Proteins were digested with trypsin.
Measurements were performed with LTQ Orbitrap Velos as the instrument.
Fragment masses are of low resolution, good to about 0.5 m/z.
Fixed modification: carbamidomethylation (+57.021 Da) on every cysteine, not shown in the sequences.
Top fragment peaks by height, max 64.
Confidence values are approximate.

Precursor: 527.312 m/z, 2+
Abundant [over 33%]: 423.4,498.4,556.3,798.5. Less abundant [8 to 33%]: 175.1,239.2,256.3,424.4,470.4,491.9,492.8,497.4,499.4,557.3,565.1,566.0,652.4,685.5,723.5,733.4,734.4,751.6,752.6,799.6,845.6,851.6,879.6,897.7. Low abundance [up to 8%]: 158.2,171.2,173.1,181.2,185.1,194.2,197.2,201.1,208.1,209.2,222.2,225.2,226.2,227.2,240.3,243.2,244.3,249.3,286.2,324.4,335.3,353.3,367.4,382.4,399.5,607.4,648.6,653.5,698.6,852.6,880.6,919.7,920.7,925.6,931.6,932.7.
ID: VRIEPGVQR - almost certain
Modifications: none
Calculated monoisotopic mass: 1052.6091 Da
Backbone bonds with an ion: 6 of 8
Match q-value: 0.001
Fragment annotation:
ion	m/z
y_1	175.1
y_5	556.3
y_6	685.5
y_7	798.5
b_2	256.3
b_4	498.4
b_6	652.4
b_7	751.6
b_8	879.6
y_1-NH3	158.2
y_2-NH3	286.2
b_2-NH3	239.2
a_4	470.4
a_7	723.5
a_8	851.6
b_4 isotope	499.4
y_5 isotope	557.3
b_6 isotope	653.5
b_7 isotope	752.6
y_7 isotope	799.6
b_8 isotope	880.6